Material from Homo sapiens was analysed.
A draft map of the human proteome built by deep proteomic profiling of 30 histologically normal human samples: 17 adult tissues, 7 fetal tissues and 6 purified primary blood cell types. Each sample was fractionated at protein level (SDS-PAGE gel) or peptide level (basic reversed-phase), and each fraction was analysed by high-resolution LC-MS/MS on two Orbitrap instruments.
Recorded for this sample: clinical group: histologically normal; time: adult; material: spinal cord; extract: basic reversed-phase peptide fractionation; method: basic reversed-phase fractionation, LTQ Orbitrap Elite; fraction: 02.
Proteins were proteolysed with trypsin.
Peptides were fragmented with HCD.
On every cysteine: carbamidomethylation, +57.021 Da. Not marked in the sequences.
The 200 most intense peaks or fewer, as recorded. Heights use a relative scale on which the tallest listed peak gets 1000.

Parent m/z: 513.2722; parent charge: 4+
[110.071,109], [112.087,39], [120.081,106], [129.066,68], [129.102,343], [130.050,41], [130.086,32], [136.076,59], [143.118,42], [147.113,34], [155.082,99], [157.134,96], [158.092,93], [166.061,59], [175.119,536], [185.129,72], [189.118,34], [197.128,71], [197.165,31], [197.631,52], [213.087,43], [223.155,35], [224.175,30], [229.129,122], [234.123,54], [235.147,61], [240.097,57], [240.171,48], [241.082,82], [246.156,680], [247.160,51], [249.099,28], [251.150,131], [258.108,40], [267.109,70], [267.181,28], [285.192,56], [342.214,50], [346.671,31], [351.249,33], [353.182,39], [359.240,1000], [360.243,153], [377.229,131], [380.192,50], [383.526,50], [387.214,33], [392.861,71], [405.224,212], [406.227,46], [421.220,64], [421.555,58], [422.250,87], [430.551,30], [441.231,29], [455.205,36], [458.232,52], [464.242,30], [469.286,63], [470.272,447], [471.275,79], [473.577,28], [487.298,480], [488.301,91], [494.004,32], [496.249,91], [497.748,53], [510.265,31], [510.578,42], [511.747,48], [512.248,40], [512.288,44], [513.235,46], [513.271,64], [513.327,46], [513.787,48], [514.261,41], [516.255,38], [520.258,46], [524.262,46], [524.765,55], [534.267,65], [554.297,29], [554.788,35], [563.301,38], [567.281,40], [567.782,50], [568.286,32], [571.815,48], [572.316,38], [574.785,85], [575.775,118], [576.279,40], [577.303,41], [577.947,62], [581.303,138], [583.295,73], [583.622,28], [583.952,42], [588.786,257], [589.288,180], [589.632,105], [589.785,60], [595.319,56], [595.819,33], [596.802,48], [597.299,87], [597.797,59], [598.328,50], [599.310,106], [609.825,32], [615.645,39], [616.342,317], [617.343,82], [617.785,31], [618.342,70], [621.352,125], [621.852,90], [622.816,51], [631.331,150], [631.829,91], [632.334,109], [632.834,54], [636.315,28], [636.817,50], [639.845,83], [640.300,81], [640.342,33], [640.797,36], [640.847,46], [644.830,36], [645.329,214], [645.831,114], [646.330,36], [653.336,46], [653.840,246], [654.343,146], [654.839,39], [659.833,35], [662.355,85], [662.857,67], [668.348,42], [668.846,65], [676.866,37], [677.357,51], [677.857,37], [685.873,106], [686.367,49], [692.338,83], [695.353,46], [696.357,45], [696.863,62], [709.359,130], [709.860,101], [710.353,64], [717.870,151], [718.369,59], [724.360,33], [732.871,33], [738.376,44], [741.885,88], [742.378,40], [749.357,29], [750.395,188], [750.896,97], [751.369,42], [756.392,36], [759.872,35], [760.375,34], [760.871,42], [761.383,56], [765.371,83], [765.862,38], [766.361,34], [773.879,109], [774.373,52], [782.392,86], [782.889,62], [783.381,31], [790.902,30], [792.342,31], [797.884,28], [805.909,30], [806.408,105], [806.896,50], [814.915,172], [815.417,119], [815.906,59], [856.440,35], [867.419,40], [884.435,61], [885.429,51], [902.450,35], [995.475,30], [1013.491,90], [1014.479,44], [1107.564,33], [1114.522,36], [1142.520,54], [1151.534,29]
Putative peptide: [Carbamyl]-KIHEEEVRELQEQLAR
P(correct): 99%
Mods: carbamylation on the N-terminus
Elemental formula: C86H144N28O30
Theoretical neutral mass: 2049.0603 Da
Error: -0.3 ppm
Matched intensity: 58%
Protein: Glial fibrillary acidic protein (GFAP, P14136)
Position in protein: 202-217
Order not fixed by the main ion series: K1-I2, R8-E9
Marked peaks:
359.24	y3
246.16	y2
175.12	y1
487.30	y4
470.27	y4-NH3
616.34	y5
588.79	b9-NH3^2
653.84	b10^2
645.33	b10-NH3^2
405.22	b3-NH3
750.40	y12^2
589.29	b9-NH3^2 13C
814.92	y13^2
360.24	y3 13C
717.87	b11^2
654.34	b10^2 13C
251.15	internal IH
709.36	b11-NH3^2
621.35	y10^2
229.13	y2-NH3
815.42	y13^2 13C
645.83	b10-NH3^2 13C
110.07	imm(H)
773.88	b12-NH3^2
599.31	y5-NH3
685.87	y11^2
806.41	y13-NH3^2
709.86	b11-NH3^2 13C
750.90	y12^2 13C
157.13	internal LA-CO
158.09	y1-NH3
488.30	y4 13C
621.85	y10^2 13C
741.89	y12-NH3^2
597.30	b9^2
422.25	b3
782.39	b12^2
617.34	y5 13C
471.28	y4-NH3 13C
185.13	internal LA
267.11	internal HE
534.27	b4-NH3
513.27	parent^4
469.29	y4-H2O
782.89	b12^2 13C
589.79	b9-NH3^2 13C2
718.37	b11^2 13C
597.80	b9^2 13C
240.10	internal QE-H2O
285.19	b2
524.77	b8-NH3^2 13C
247.16	y2 13C
677.36	y11-NH3^2
598.33	y5-H2O
342.21	y3-NH3
380.19	internal IHE
571.82	y9^2
524.26	b8-NH3^2
406.23	b3-NH3 13C
514.26	internal EEVR
258.11	internal QE
112.09	imm(R-NH3)
654.84	b10^2 13C2
572.32	y9^2 13C
563.30	y9-NH3^2
676.87	y11-H2O^2
677.86	y11-NH3^2 13C
644.83	b10-H2O^2
646.33	b10-NH3^2 13C2
223.16	internal IH-CO
805.91	y13-H2O^2
267.18	b2-H2O
249.10	internal HE-H2O